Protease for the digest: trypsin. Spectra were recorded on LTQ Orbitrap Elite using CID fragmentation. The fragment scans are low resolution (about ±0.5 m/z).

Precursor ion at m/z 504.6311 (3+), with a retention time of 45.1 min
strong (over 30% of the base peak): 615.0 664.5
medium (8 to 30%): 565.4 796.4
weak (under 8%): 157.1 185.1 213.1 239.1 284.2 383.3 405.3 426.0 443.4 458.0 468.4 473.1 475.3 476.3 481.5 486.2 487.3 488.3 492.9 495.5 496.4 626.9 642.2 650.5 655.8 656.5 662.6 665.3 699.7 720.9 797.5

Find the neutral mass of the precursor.
1510.871 Da, found by subtracting 1.00728 from the m/z and multiplying the difference by 3.

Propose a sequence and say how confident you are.
1. ALVVIADKNDNVIK (prob. 99%)

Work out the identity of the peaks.
565.4 = y10++; 615.0 = y11++; 664.5 = y12++; 443.4 = y12+++; 185.1 = b2; 284.2 = b3